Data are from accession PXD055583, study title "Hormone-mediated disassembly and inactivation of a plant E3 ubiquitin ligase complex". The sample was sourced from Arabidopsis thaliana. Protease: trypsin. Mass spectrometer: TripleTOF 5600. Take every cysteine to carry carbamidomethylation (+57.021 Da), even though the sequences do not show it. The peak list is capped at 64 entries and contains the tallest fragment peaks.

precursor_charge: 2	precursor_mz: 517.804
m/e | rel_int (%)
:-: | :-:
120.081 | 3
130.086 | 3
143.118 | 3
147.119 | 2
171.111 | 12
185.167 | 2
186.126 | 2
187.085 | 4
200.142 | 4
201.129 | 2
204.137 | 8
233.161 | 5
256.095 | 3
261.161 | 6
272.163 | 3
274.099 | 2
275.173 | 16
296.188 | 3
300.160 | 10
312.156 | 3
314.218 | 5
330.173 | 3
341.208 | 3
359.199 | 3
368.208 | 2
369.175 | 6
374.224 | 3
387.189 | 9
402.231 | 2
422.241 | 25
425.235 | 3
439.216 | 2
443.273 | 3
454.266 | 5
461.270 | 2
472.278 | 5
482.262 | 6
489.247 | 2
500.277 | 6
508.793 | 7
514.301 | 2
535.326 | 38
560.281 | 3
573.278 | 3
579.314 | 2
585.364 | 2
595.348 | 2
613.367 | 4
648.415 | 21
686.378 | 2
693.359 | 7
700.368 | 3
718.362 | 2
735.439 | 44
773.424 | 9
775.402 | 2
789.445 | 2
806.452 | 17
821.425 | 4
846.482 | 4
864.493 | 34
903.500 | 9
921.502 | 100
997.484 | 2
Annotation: 204.137 -> y2; 275.173 -> y3; 422.241 -> y4; 535.326 -> y5; 648.415 -> y6; 735.439 -> y7; 864.493 -> y8; 921.502 -> y9; 171.111 -> b2; 300.160 -> b3; 387.189 -> b4; 500.277 -> b5; 613.367 -> b6; 130.086 -> y1-NH3; 186.126 -> y2-H2O; 846.482 -> y8-H2O; 903.500 -> y9-H2O; 369.175 -> b4-H2O; 482.262 -> b5-H2O; 595.348 -> b6-H2O; 143.118 -> a2; 272.163 -> a3; 472.278 -> a5; 585.364 -> a6; 508.793 -> parent-H2O²⁺; 261.161 -> internal LF; 120.081 -> imm F
Ranking: {"LGESILFAGK": 0.99}
Molecular formula: C48H79N11O14; Calculated mass: 1033.5808 Da; Neutral mass: 1033.593 Da; Order not fixed by the main ion series: G9-K10